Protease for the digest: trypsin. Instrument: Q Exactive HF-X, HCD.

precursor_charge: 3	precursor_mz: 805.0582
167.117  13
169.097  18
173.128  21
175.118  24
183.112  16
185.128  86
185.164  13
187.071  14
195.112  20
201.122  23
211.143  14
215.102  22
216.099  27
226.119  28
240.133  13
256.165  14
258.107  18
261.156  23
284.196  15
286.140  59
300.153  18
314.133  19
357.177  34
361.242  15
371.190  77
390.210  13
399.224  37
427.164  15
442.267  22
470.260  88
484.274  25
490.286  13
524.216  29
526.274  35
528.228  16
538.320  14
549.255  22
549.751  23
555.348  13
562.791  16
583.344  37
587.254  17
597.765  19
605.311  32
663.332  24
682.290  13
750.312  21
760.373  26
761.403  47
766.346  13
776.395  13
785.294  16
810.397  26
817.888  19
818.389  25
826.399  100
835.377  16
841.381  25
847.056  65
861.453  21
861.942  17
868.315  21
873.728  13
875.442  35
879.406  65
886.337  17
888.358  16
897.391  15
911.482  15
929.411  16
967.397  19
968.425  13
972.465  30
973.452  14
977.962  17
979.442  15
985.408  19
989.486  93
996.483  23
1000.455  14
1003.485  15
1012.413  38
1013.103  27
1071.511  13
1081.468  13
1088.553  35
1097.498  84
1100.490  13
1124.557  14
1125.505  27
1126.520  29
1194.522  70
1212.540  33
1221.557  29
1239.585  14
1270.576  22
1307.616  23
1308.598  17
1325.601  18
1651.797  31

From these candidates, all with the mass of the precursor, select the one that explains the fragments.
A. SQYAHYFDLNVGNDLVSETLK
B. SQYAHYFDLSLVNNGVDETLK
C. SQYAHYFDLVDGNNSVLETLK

B; SQYAHYFDLSLVNNGVDETLK. Count the b and y ions that match: 8 for A, 15 for B and 8 for C.

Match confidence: confident, 99%
Assigned peaks:
* 361.24 = y3
* 490.29 = y4
* 605.31 = y5
* 761.40 = y7
* 875.44 = y8
* 989.49 = y9
* 1088.55 = y10
* 216.10 = b2
* 587.25 = b5
* 750.31 = b6
* 897.39 = b7
* 1012.41 = b8
* 1125.51 = b9
* 1212.54 = b10
* 1325.60 = b11
* 972.47 = y9-NH3
* 1071.51 = y10-NH3
* 1194.52 = b10-H2O
* 597.77 = b10-H2O^2
* 1307.62 = b11-H2O
* 1308.60 = b11-NH3
* 817.89 = b14-H2O^2
* 1097.50 = a9
* 818.39 = b14-H2O^2 13C
Further peaks fit a co-eluting peptide: AIVDALPPPCESACTVPTDVDKWFHHQKN, 4+, precursor 805.39. Ions: b2 185.13, y2 261.16, b3 284.20, b4 399.22, b5 470.26, y4 526.27, b6 583.34, y5 663.33, y6 810.40, y13 1651.80